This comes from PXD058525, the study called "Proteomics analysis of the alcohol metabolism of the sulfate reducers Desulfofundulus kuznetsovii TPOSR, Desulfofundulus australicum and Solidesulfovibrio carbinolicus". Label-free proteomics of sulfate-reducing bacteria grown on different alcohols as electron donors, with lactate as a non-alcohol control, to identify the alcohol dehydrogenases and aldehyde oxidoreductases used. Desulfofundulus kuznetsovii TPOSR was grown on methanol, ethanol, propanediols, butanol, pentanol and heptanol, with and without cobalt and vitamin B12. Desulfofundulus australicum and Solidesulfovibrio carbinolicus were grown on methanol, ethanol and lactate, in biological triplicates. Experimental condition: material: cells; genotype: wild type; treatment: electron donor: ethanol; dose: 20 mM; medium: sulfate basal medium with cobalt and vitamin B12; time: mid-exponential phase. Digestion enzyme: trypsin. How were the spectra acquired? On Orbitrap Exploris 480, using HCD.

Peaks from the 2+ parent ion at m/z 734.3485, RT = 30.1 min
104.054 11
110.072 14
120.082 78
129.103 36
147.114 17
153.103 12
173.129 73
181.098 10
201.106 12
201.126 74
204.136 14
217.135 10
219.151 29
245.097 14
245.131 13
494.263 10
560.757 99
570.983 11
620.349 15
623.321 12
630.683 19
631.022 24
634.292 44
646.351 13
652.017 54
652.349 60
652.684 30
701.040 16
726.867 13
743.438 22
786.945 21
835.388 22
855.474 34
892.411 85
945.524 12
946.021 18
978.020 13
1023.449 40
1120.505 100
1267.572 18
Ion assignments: 147.11 (y1 +K), 494.26 (y4 +FAE), 835.39 (y7 +PDE), 892.41 (y8 +G), 1023.45 (y9 +M), 1120.51 (y10 +P), 560.76 (y10(2+)), 1267.57 (y11 +F), 634.29 (y11(2+)), 201.13 (b2 +TV), 129.10 (y1-H2O), 173.13 (a2), 217.14 (internal-FP-CO), 245.13 (internal-FP), 104.05 (imm. M), 120.08 (imm. F)
Best match: TVFPMGPDEFAEK
Confidence: 99%
Competing matches: none
Modified residues: none
Calculated monoisotopic mass: 1466.6752 Da
Cleavages seen: 7 of 12
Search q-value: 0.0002
Observed mass: 1466.682 Da
Residues the ladder does not order: T1-V2, P7-E9, F10-E12